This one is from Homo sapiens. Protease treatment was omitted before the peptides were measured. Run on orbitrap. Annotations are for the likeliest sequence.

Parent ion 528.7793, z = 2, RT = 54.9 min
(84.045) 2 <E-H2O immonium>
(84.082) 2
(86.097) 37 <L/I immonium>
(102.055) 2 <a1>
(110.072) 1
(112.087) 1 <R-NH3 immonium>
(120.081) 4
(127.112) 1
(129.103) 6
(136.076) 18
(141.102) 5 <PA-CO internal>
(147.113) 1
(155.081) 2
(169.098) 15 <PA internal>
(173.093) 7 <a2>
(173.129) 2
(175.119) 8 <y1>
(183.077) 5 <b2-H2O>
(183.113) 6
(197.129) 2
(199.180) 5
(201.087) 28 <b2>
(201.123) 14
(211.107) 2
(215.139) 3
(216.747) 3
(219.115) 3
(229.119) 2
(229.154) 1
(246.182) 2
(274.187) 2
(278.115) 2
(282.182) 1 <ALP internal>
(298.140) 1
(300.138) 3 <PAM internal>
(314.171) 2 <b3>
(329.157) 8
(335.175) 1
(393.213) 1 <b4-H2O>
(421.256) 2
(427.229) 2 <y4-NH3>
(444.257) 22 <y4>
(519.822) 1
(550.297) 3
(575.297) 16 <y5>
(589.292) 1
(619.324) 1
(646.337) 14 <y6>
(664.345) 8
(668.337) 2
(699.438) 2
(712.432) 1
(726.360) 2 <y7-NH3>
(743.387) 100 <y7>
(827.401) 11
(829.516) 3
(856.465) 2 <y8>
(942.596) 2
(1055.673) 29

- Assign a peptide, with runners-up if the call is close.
  EALPAMPTAR
Confidence in the match: 0.99

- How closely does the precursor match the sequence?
  Calculation gives m/z 528.7790, hence an error of +0.6 ppm.

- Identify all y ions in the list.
  y1, y4, y5, y6, y7 and y8.

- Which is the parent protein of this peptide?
  Kelch domain-containing protein 8B (KLHDC8B, Q8IXV7), residues 310 to 319.